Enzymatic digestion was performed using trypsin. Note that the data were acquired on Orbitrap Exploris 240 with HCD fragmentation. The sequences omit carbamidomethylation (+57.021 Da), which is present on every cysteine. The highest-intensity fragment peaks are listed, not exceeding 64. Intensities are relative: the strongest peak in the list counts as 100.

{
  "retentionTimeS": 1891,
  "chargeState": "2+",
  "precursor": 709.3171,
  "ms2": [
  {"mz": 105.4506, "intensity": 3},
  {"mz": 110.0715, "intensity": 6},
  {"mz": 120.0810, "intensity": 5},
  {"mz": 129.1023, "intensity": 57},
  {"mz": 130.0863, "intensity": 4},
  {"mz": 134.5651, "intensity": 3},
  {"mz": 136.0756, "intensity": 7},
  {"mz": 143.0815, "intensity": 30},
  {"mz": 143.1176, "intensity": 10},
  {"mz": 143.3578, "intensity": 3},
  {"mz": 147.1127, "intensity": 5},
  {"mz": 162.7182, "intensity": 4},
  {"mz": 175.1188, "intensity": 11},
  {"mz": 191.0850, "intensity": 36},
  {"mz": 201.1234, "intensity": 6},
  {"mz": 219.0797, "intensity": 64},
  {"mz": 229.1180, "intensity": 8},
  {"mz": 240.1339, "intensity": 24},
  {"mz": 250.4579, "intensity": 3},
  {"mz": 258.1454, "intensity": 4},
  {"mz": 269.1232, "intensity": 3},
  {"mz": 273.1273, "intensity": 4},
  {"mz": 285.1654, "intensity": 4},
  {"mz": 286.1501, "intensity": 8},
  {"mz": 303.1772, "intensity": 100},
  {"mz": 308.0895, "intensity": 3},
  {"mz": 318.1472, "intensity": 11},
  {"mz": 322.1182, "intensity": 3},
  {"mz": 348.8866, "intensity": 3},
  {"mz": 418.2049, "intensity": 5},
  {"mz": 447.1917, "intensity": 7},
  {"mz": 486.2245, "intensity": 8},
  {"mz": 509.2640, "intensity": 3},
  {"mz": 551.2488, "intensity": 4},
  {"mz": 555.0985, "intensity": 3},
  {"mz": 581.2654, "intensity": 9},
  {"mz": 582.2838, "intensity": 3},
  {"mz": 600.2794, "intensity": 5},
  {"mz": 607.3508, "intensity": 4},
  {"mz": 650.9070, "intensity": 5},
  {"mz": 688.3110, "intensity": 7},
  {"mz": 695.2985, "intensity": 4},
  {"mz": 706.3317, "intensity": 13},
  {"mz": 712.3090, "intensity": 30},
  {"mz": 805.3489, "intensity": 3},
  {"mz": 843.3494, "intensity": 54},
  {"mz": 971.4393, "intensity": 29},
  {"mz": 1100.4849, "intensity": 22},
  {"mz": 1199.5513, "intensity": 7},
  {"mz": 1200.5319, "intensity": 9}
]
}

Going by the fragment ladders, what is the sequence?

Since the precursor at m/z 709.3171 has charge 2+, its neutral mass is 1416.620 Da.

In the y series, reading runs from the C-terminus and begins at water plus a proton (19.018):
y1 175.1188: +156.1010 = R
y2 303.1772: +128.0584 = Q
y3 418.2049: +115.0277 = D
y4 581.2654: +163.0605 = Y
y5 712.3090: +131.0436 = M
y6 843.3494: +131.0404 = M
y7 971.4393: +128.0899 = K
y8 1100.4849: +129.0456 = E
y9 1199.5513: +99.0664 = V
How far from the last y ion to MH+? 218.08 = possibly A + M(+15.99), or M + S (order not shown)

The b series is read from the N-terminus and starts from a proton (1.007):
b2 219.0797: +218.0724 = possibly A + M(+15.99), or M + S (order not shown)
b3 318.1472: +99.0675 = V
b4 447.1917: +129.0445 = E
b6 706.3317: +259.1400 = possibly K + M (order not shown)

These steps get as far as {218.0724}VEKMMYDQR, leaving the gaps open.

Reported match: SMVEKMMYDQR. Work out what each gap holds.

The gap of 218.0724 is SM, calculated 218.073.
Whole peptide: calculated 1416.620 Da, measured 1416.620.

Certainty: very high, 99%
Matched peaks:
- y2, 303.1772
- b2, 219.0797
- y6, 843.3494
- a2, 191.0850
- y5, 712.3090
- y7, 971.4393
- EK-18 internal, 240.1339
- y8, 1100.4849
- b6, 706.3317
- y1, 175.1188
- b3, 318.1472
- y4, 581.2654
- y7^2, 486.2245
- VE internal, 229.1180
- y2-17, 286.1501
- b6-18, 688.3110
- imm(Y), 136.0756
- y9, 1199.5513
- b4, 447.1917
- VE-28 internal, 201.1234
- y9^2, 600.2794
- y3, 418.2049
- EK internal, 258.1454
- y2-18, 285.1654